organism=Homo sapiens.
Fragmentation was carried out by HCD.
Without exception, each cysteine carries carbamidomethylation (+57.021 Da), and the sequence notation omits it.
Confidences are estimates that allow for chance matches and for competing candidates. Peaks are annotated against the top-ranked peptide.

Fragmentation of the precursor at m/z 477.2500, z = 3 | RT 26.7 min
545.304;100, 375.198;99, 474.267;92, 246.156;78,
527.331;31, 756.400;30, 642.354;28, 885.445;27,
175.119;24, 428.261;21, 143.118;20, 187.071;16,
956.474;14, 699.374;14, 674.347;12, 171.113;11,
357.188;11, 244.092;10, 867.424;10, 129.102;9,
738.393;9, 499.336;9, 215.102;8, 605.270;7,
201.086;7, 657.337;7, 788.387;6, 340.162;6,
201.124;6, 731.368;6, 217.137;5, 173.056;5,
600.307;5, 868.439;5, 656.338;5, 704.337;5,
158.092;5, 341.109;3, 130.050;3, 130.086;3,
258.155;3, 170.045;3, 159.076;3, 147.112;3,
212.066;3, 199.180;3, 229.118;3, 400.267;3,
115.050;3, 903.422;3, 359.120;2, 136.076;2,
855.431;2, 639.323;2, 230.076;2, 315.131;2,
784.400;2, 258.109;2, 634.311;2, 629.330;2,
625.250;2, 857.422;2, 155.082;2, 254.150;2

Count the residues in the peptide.
14 residues in total.

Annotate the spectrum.
- y_1+ +R, 175.119
- y_2+ +A, 246.156
- y_3+ +E, 375.198
- y_4+ +V, 474.267
- y_5+ +A, 545.304
- y_6+ +E, 674.347
- y_7+ +G, 731.368
- y_8+ +G, 788.387
- y_9+ +D, 903.422
- b_2+ +TR, 258.155
- b_3++ +G, 158.092
- b_4+ +L, 428.261
- b_5+ +V, 527.331
- b_6+ +D, 642.354
- b_7+ +G, 699.374
- b_8+ +G, 756.400
- b_9+ +E, 885.445
- b_10+ +A, 956.474
- y_3-H2O+, 357.188
- y_6-H2O+, 656.338
- b_8-H2O+, 738.393
- b_9-H2O+, 867.424
- a_4+, 400.267
- a_5+, 499.336
- GG internal, 115.050
- GL-CO internal, 143.118
- GE-CO internal, 159.076
- GL internal, 171.113
- DG internal, 173.056
- GE internal, 187.071
- EA internal, 201.086
- VE-CO internal, 201.124
- VD internal, 215.102
- VE internal, 229.118
- DGG internal, 230.076
- GGE internal, 244.092
- GEA internal, 258.109
- GGEA internal, 315.131
- DGGE internal, 359.120

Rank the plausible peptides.
TRGLVDGGEAVEAR [almost certain]